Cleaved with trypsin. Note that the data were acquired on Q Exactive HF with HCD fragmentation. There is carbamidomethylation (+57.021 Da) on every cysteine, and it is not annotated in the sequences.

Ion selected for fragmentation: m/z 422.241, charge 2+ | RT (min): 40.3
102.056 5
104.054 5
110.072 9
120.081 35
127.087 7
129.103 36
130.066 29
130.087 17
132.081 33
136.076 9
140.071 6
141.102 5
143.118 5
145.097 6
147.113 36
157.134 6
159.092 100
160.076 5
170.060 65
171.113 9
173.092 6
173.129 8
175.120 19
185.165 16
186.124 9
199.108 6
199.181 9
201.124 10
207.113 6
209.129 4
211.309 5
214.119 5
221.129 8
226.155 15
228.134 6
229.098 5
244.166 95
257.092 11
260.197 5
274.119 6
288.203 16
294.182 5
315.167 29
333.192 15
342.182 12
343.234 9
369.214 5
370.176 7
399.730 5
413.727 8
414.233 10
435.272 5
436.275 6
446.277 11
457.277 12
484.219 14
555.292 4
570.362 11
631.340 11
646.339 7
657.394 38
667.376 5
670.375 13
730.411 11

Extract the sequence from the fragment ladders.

The precursor's neutral mass is 842.467 Da, given m/z 422.241 and charge 2+.

y ions, from the C-terminus, starting at water plus a proton (19.018):
y1 147.113: +128.095 = K
y2 244.166: +97.053 = P
y3 343.234: +99.068 = V
y4 457.277: +114.043 = N
y5 570.362: +113.085 = L/I
y6 657.394: +87.032 = S
Last y -> MH+ (whole peptide): 186.08 = W

Peptide matched to the spectrum: WSINVPK, computed mass 842.465 Da. Telling L from I takes more than these masses.

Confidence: 0.99
Explained peaks:
- Imm-W, 159.092
- y2, 244.166
- y6, 657.394
- y1-H2O, 129.103
- y1, 147.113
- internal-SIN, 315.167
- y1-NH3, 130.087
- y2-H2O, 226.155
- b4-NH3, 484.219
- y4, 457.277
- y5, 570.362
- internal-SINV, 414.233
- y3, 343.234
- p-NH3++, 413.727
- b2, 274.119